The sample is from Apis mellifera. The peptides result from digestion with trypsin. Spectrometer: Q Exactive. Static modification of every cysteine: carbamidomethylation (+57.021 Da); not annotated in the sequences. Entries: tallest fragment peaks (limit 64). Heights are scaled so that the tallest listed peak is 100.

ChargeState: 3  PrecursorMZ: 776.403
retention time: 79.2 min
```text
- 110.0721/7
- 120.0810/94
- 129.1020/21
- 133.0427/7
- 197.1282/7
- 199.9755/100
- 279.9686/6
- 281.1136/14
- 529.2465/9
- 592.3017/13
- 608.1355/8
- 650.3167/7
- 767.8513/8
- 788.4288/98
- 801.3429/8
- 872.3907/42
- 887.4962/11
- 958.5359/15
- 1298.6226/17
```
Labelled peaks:
mz,ion
592.3017,y(5)
788.4288,y(7)
887.4962,y(8)
958.5359,y(9)
872.3907,b(8)
1298.6226,b(13)
129.1020,y(1)-H2O
197.1282,internal VP
120.0810,imm(F)
133.0427,imm(C(cam))
First choice: FPCAPIDAIAANGAAVPVTCALK [0.90]
Calculated monoisotopic mass: 2326.1814 Da
Share of listed intensity explained: 66%
Cleavages seen: 6 of 22
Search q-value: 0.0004
From protein: Cuticle protein 19 (107964828, A0A7M7IFZ1)
Neutral mass: 2326.187 Da